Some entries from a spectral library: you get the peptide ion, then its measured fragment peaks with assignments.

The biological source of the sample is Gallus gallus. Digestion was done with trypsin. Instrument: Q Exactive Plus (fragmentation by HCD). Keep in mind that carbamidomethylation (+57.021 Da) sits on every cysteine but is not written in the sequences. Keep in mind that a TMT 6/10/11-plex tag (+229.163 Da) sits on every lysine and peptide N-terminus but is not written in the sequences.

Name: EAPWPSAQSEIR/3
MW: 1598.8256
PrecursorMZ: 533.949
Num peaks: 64
101.071 5 Q immonium
102.055 3 E immonium
110.071 12
116.071 3
120.080 6
136.075 5
157.097 9 internal PS-CO
158.092 5 y1-NH3
159.078 2
159.091 23 W immonium
167.081 7 internal PS-H2O
175.119 18 y1
185.092 9 internal PS
230.170 26 tag ion
238.117 6
248.180 5
255.146 2
271.175 5 y2-NH3
284.138 4 internal PW
288.202 20 y2
315.257 2
326.182 5
331.217 6 a1
334.191 5
341.688 4
343.195 10
343.255 5
357.194 2
359.212 25 b1
359.254 2
376.275 12
384.185 3 internal PSAQ
400.277 2
402.253 12 a2
412.237 2 b2-H2O
417.248 2 y3
426.288 2
429.245 3
430.249 100 b2
434.301 2
444.228 6 y8^2
469.329 2
473.328 5
483.311 4
504.275 15 y4
513.359 2
527.301 29 b3
570.378 5
584.324 3
614.322 3 y5-H2O
615.307 4 y5-NH3
632.333 10 y5
684.377 2
685.384 28 a4
703.371 22 y6
713.379 36 b4
741.464 2
772.388 3 y7-H2O
773.381 2 y7-NH3
790.403 42 y7
800.383 9
869.442 13 y8-H2O
870.424 5 y8-NH3
887.457 37 y8
ID confidence: 99%

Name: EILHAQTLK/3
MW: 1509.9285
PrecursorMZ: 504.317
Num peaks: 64
101.071 2 Q immonium
102.055 4 E immonium
110.071 100 H immonium
112.087 4
115.087 2
116.070 3
120.081 14
136.076 4
156.076 4
158.092 6
175.119 24
175.156 3
183.076 3
188.160 3
200.103 4 internal AQ
209.103 5 internal HA
230.170 33 tag ion
235.118 2
248.180 7
301.244 4
305.160 5
329.239 8
339.728 3
347.726 9
357.176 2
359.213 12 b1
361.216 3
361.723 36 b4^2
376.275 32 y1
386.255 2
397.241 9 b5^2
405.758 3
421.254 4
444.300 5 a2
446.242 3
447.270 3
457.298 4
461.273 8 b6^2
472.295 35 b2
489.360 19 y2
498.641 4 prec-NH3^3
557.383 4 a3
558.343 4
559.333 2 b8-H2O^2
563.328 4
572.387 2
585.380 74 b3
586.341 10
590.406 26 y3
678.356 4
685.405 11
694.452 2
700.452 2 y4-H2O
701.438 10 y4-NH3
718.463 15 y4
722.435 8 b4
754.466 3
777.417 2
789.502 11 y5
793.469 2 b5
802.355 3
832.458 4
834.446 3
849.461 23
ID confidence: 99%